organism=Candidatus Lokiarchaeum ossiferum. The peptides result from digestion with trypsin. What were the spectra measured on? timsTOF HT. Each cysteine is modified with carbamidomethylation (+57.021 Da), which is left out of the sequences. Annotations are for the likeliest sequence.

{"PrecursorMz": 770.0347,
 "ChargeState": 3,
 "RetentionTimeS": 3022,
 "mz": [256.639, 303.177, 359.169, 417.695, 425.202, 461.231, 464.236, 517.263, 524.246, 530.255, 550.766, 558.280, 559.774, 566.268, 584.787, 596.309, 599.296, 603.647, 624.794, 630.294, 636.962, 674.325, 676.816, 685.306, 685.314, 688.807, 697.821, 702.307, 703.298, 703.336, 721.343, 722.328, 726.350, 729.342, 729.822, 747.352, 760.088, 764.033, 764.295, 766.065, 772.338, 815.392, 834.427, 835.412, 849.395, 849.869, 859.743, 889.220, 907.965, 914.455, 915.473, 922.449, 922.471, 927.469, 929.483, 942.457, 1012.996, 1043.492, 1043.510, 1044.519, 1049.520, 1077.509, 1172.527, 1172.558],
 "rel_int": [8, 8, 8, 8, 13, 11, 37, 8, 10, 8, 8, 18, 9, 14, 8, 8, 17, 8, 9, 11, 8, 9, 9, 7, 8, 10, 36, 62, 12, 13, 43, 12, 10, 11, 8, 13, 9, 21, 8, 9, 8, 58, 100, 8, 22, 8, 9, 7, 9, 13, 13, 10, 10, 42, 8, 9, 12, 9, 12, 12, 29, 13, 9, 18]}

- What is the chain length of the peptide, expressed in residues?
  Peptide length = 18 residues.

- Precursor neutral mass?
  From (m/z − 1.00728) × 3 we get 2307.082 Da.

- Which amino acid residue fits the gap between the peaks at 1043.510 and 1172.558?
  The gap amounts to 129.048; the matching residue is glutamate (E) at residue mass 129.043.

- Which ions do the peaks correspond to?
    425.202 y3
  702.307 y5
  815.392 y6
  914.455 y7
  1043.510 y8
  1172.558 y9
  630.294 y10++
  558.280 b4
  721.343 b5
  834.427 b6
  461.231 b7++
  1049.520 b8
  697.821 b11++
  747.352 b12++
  942.457 b15++
  685.314 y11-H2O++
  703.336 b5-H2O
  559.774 b9-H2O++
  624.794 b10-NH3++
  688.807 b11-H2O++
  764.033 precursor-H2O+++
  1044.519 y8 isotope

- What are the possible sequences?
  RWNTYLSQSEEVINYYDK [99%]

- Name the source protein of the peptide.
  Adenylate kinase (adk, A0ABY6HNS1), residues 171 to 188.